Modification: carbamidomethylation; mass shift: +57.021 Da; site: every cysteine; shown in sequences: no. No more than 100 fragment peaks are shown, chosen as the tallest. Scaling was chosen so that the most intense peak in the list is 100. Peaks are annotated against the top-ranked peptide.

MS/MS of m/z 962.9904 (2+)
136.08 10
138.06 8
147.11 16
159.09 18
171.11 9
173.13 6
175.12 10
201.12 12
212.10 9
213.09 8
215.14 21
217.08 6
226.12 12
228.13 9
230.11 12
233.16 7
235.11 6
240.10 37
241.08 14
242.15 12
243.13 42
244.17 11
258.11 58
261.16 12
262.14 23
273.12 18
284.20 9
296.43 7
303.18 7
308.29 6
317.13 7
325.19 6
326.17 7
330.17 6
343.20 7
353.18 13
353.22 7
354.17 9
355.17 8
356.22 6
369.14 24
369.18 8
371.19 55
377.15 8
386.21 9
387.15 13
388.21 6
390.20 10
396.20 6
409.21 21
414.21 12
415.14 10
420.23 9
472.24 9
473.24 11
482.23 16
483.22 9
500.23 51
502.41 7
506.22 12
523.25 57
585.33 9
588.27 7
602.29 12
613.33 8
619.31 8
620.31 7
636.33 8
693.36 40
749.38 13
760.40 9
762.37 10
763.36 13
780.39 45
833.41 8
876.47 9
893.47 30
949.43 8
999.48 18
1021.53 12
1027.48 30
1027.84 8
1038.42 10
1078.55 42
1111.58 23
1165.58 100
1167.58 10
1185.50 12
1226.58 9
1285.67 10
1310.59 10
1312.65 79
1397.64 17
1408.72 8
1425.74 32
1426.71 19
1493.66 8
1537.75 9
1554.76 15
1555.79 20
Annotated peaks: y1 +K at 147.11, y2 +D at 262.14, y3 +F at 409.21, y4 +N at 523.25, y5 +I at 636.33, y6 +G at 693.36, y7 +S at 780.39, y8 +L at 893.47, y9 +Q at 1021.53, y10 +G at 1078.55, y11 +S at 1165.58, y12 +F at 1312.65, y13 +L at 1425.74, b2 +IE at 243.13, b3 +Q at 371.19, b4 +E at 500.23, b5 +L at 613.33, y4-NH3 at 506.22, y5-NH3 at 619.31, y7-NH3 at 763.36, y13-NH3 at 1408.72, y14-NH3 at 1537.75, y15-NH3++ at 833.41, b3-H2O at 353.18, b3-NH3 at 354.17, b4-H2O at 482.23, a2 at 215.14, a3 at 343.20, a4 at 472.24, a5 at 585.33, internal GI at 171.11, internal LS-CO at 173.13, internal LS at 201.12, internal IN at 228.13, internal EQ-CO at 230.11, internal LF-CO at 233.16, internal FS at 235.11, internal EQ-H2O at 240.10, internal QL at 242.15, internal EQ at 258.11, internal LF at 261.16, internal SGQ at 273.12, internal EQE-H2O at 369.14, internal SGQL at 386.21, internal EQE at 387.15, internal ELF at 390.20
Sequence: IEQELFSGQLSGINFDK [secure, 99%]
Molecular formula: C86H133N21O29
Theoretical neutral mass: 1923.9578 Da
Precursor mass error: +4.4 ppm
Bond coverage: 15 of 16
Stretches of unproven order: I1-E2

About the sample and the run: Digestion was done with trypsin. The experiment used HCD for fragmentation.